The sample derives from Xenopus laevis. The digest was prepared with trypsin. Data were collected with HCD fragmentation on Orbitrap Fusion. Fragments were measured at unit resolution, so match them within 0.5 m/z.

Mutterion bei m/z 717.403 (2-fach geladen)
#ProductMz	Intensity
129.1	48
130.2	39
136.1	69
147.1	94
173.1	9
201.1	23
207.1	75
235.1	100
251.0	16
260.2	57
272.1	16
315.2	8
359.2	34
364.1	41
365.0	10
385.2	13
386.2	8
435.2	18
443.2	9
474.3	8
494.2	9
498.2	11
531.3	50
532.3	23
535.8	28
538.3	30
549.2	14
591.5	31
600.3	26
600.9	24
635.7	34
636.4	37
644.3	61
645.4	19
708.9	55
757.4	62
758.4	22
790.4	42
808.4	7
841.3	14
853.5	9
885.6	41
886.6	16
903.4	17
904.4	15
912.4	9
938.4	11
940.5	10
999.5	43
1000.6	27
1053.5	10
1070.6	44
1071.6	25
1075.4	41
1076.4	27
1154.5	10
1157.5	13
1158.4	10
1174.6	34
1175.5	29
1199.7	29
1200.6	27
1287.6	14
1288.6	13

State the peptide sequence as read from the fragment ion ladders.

Neutral precursor mass: 1432.791 Da, from m/z 717.403 at charge 2+.

y series, read from the C-terminus, starting from water plus a proton (19.018):
y1 147.1: +128.1 = K/Q
y2 260.2: +113.1 = L/I
y3 359.2: +99.0 = V
y4 474.3: +115.1 = D
y5 531.3: +57.0 = G
y6 644.3: +113.0 = L/I
y7 757.4: +113.1 = L/I
y8 885.6: +128.2 = K/Q
y9 999.5: +113.9 = N
y10 1070.6: +71.1 = A
y11 1199.7: +129.1 = E
MH+ exceeds the last y ion by 234.1, corresponding to a gap (residues unknown)

Reading from the N-terminal end, the b series starts at a proton (1.007):
b ion 235.1: +234.1 = a gap (residues unknown)
b ion 364.1: +129.0 = E
b ion 435.2: +71.1 = A
b ion 549.2: +114.0 = N
b ion 790.4: +241.2 = maybe K/Q + L/I; order not shown
b ion 903.4: +113.0 = L/I
b ion 1075.4: +172.0 = maybe A + T, or D + G; order not shown
b ion 1174.6: +99.2 = V
b ion 1287.6: +113.0 = L/I
What is left from the last b ion to MH+ less water: 128.2 = K/Q

From these steps alone: <234.1>EAN(K/Q)LLGDVL(K/Q). L = Leu or Ile.

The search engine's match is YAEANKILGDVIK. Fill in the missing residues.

234.1: YA, 234.100 by calculation
Its calculated mass is 1432.793 Da, and the precursor gives 1432.791.

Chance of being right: 99%
Peak annotations:
- 129.1: y1-H2O
- 147.1: y1
- 207.1: a2
- 235.1: b2
- 260.2: y2
- 359.2: y3
- 364.1: b3
- 365.0: b3 isotope
- 435.2: b4
- 443.2: y8 2+ or b8-H2O 2+
- 474.3: y4
- 531.3: y5
- 532.3: y5 isotope
- 535.8: y10 2+
- 538.3: b10 2+
- 549.2: b5
- 600.3: y11 2+
- 635.7: y12 2+
- 644.3: y6
- 645.4: y6 isotope
- 757.4: y7
- 758.4: y7 isotope
- 790.4: b7
- 885.6: y8
- 886.6: y8 isotope
- 903.4: b8
- 999.5: y9
- 1000.6: y9 isotope
- 1053.5: y10-NH3
- 1070.6: y10
- 1071.6: y10 isotope
- 1075.4: b10
- 1076.4: b10 isotope
- 1157.5: b11-NH3
- 1158.4: b11-NH3 isotope
- 1174.6: b11
- 1175.5: b11 isotope
- 1199.7: y11
- 1200.6: y11 isotope
- 1287.6: b12
- 1288.6: b12 isotope